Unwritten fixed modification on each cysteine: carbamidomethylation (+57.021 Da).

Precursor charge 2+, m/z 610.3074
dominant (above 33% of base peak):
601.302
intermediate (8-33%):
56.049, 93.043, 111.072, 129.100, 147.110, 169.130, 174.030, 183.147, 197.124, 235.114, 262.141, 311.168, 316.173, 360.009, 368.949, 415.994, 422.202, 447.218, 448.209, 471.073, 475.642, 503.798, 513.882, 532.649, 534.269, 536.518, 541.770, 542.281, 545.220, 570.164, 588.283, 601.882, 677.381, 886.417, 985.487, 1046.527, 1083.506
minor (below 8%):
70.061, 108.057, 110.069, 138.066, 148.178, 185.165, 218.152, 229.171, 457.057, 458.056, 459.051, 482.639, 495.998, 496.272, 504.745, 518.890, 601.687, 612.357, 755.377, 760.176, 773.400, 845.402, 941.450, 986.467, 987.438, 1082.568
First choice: HPVNPIDANDK
Est. probability: 99%
PTMs: none; Protein match: spermidine synthase (L484_027798, W9S1V8); Residues: 293-303; Observed mass: 1218.600 Da
Peaks accounted for: p-18^2 at 601.302 | y4 at 447.218 | y10^2 at 541.770 | y1-18 at 129.100 | b2 at 235.114 | y9 at 985.487 | internal-PVN at 311.168 | y8 at 886.417 | b3-18 at 316.173 | y2 at 262.141 | y1 at 147.110 | y5-17 at 545.220 | b7-18 at 755.377 | imm(H) at 110.069 | b9-17 at 941.450 | b7 at 773.400 | y10 at 1082.568

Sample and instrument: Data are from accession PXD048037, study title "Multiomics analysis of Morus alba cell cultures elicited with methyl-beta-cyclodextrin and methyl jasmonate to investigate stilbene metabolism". The specimen is from Morus alba. Conditions of this sample: material: suspension culture cells; extract: total protein, phenol extraction, tryptic digest; time: 72 h. Proteins were digested with trypsin. The peptide ions were fragmented by CID; the mass spectrometer was 6550 iFunnel Q-TOF LC/MS.